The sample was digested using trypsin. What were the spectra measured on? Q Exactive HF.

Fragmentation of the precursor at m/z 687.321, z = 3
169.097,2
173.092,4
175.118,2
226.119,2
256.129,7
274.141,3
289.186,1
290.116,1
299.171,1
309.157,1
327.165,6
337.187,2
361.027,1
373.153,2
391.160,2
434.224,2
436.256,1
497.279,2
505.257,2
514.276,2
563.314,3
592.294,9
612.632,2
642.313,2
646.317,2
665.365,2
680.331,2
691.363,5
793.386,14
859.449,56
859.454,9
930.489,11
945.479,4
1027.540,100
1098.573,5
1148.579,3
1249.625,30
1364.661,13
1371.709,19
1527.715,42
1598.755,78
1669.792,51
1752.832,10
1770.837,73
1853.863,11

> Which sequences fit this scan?
AAM[Oxidation]TAAYDTQARPEYASAR
Estimated probability: 0.99

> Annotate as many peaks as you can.
mz,ion
175.118,y1
793.386,y7
1148.579,y10
1249.625,y11
1364.661,y12
1527.715,y13
1598.755,y14
1669.792,y15
1770.837,y16
290.116,b3
391.160,b4
1752.832,y16-H2O
1853.863,y17-CH4SO
226.119,b3-CH4SO
327.165,b4-CH4SO
373.153,b4-H2O
173.092,internal-TA

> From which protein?
methylcrotonoyl-CoA carboxylase (CHLRE_03g181200v5, A0A2K3DXT5), residues 551 to 569.

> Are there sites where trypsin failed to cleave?
No.

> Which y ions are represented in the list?
y1, y7, y10, y11, y12, y13, y14, y15 and y16.

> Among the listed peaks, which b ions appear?
b3 and b4.